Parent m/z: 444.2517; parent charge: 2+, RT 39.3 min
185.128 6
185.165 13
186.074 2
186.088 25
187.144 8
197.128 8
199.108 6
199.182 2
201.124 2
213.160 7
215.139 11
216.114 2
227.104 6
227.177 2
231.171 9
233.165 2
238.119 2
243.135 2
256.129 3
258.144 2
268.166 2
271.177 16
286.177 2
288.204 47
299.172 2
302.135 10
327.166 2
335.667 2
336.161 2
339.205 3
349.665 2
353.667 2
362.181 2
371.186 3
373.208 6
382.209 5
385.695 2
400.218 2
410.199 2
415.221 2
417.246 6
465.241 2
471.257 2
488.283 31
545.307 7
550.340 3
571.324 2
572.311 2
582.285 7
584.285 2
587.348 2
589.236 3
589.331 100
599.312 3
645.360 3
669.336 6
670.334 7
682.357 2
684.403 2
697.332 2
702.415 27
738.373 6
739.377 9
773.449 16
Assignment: (carb)-AAITAEIR
Posterior probability: 85%
Not ruled out: anything else - 15%
Elemental formula: C37H66N12O13; Monoisotopic mass: 886.4872 Da; Share of listed intensity explained: 70%; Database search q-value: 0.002; Neutral mass: 886.489 Da; Order not shown by the fragments: I7-R8
Assigned peaks: internal AI at 185.13 | b2 at 186.09 | internal IT-CO at 187.14 | internal IT-H2O at 197.13 | internal IT at 215.14 | internal EI at 243.14 | internal AIT-H2O at 268.17 | a3 at 271.18 | internal AIT at 286.18 | y2 at 288.20 | b3 at 299.17 | internal TAE at 302.14 | b4-H2O at 382.21 | b4 at 400.22 | internal ITAE at 415.22 | y3 at 417.25 | b5 at 471.26 | y4 at 488.28 | y5-H2O at 571.32 | b6-H2O at 582.29 | y5 at 589.33 | y6-H2O at 684.40 | y6 at 702.42 | y7 at 773.45

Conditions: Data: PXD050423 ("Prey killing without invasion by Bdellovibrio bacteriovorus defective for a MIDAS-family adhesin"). Conditions of this sample: organism: Escherichia coli prey with Bdellovibrio bacteriovorus predator; strain: B. bacteriovorus HD100 Δbd0875 on E. coli S17-1; material: empty bdelloplasts enriched by Percoll gradient; genotype: predator deletion of bd0875 (MIDAS adhesin). Protease for the digest: trypsin. The peptide ions were fragmented by HCD; the mass spectrometer was Q Exactive.